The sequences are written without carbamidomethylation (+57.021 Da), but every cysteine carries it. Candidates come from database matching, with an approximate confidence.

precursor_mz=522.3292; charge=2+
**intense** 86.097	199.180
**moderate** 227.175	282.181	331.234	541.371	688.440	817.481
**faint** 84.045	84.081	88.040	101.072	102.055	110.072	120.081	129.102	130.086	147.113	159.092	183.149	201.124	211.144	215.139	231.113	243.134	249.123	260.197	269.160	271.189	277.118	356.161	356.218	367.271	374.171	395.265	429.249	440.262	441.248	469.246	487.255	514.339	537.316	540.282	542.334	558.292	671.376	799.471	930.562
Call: LLEFPLALK - 0.99
Modifications: none
Calculated mass: 1042.6427 Da
Mass error: +1.1 ppm
Explained intensity: 90%
Cleavages seen: 7 of 8
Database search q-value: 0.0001
From protein: Stress-induced-phosphoprotein 1 (stip1, A0A8C4I188)
Residues: 430-438
Observed mass: 1042.644 Da
Peak annotations: imm E-H2O = 84.045; imm K-NH3 = 84.081; imm L/I = 86.097; imm E = 102.055; imm F = 120.081; y1-H2O = 129.102; y1-NH3 = 130.086; y1 = 147.113; internal PL-CO = 183.149; a2 = 199.180; internal PL = 211.144; internal LE-CO = 215.139; b2 = 227.175; internal LE = 243.134; internal EF-CO = 249.123; y2 = 260.197; y5 2+ = 271.189; internal EF = 277.118; internal PLA = 282.181; y3 = 331.234; internal EFP-H2O = 356.161; b3 = 356.218; internal EFP = 374.171; internal PLAL = 395.265; internal FPLA = 429.249; internal LEFP = 487.255; y5 = 541.371; y6 = 688.440; y7-H2O = 799.471; y7 = 817.481; y8 = 930.562

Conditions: Derived from Dicentrarchus labrax. Experimental condition: material: liver; time: 85 days of feeding. The digestion used trypsin. Analysis was carried out on Q Exactive.